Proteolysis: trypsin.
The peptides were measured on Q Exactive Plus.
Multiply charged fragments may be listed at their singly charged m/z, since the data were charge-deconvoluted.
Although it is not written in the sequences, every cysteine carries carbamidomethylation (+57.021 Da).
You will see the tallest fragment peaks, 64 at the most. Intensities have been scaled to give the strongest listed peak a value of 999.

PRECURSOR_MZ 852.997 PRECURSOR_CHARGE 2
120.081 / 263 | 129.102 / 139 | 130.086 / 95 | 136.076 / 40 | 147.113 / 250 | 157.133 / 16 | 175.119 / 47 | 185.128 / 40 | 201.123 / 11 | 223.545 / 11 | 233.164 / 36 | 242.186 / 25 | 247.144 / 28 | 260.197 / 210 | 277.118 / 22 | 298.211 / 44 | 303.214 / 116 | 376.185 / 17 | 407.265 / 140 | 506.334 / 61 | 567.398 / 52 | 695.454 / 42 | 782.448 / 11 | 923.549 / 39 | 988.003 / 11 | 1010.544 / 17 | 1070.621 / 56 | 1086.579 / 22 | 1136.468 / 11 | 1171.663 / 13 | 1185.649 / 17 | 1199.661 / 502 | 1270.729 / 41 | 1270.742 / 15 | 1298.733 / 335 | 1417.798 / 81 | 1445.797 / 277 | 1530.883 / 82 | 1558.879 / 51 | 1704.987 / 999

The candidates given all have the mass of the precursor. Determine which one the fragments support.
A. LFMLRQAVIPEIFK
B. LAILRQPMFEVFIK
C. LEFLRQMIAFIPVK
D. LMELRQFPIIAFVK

Option: B; peptide: LAILRQPMFEVFIK. Matched b and y ions: 4 for A, 16 for B, 2 for C and 2 for D.

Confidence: confident, 99%
Peak annotations: p 1704.987, b10 1199.661, b11 1298.733, b12 1445.797, imm F 120.081, y1 147.113, y2 260.197, y3 407.265, y1-H2O 129.102, y1-NH3 130.086, a13 1530.883, a12 1417.798, y4 506.334, b9 1070.621, b5 567.398, b13 1558.879, b3 298.211, b6 695.454, a11 1270.729, b2 185.128, b8 923.549, int(VF) 247.144, y2-H2O 242.186, int(FE) 277.118, int(FEV) 376.185, y8 1010.544, a2 157.133, a10 1171.663, y6 782.448